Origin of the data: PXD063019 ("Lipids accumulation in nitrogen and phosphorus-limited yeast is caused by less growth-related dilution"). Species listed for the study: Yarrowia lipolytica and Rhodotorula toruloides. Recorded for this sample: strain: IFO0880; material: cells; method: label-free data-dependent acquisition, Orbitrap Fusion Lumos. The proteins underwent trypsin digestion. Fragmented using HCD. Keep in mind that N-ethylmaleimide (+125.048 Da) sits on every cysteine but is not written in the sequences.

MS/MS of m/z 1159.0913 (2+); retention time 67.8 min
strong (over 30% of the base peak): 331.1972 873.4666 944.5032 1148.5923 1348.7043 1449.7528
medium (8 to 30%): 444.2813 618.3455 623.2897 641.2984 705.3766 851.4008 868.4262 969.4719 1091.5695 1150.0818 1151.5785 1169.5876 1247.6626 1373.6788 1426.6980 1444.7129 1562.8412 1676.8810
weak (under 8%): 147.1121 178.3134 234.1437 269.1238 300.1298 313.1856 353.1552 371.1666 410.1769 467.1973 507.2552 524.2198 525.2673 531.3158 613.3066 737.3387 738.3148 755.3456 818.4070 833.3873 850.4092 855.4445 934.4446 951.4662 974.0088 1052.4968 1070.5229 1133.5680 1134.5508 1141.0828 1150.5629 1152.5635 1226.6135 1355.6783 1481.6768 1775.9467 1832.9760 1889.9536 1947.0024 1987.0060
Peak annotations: y1 147.1121 | y2 234.1437 | y3 331.1972 | y4 444.2813 | y5 531.3158 | y6 618.3455 | y7 705.3766 | y9 873.4666 | y10 944.5032 | y11 1091.5695 | y12 1148.5923 | y13 1247.6626 | y14 1348.7043 | y15 1449.7528 | y16 1562.8412 | y17 1676.8810 | y18 1775.9467 | y19 1832.9760 | y21 1947.0024 | y21++ 974.0088 | b5 300.1298 | b6 371.1666 | b10 641.2984 | b11 755.3456 | b12 868.4262 | b13 969.4719 | b14 1070.5229 | b15 1169.5876 | b16 1226.6135 | b17 1373.6788 | b18 1444.7129 | y3-H2O 313.1856 | b6-H2O 353.1552 | b7-H2O 410.1769 | b8-H2O 467.1973 | b9-H2O 524.2198 | b10-H2O 623.2897 | b11-NH3 738.3148 | b12-H2O 850.4092 | b12-NH3 851.4008 | b13-H2O 951.4662 | b15-H2O 1151.5785 | b15-NH3 1152.5635 | b17-H2O 1355.6783 | b18-H2O 1426.6980 | a10 613.3066 | p-H2O++ 1150.0818
Proposed peptides: {"GGAGGAGGGVNLTTVGFAPASSSLPSK": "99%"}
Chemical formula: C99H161N29O35; Theoretical neutral mass: 2316.1710 Da; Matched intensity: 91%; Backbone bonds with an ion: 20 of 26; Measured neutral mass: 2316.168 Da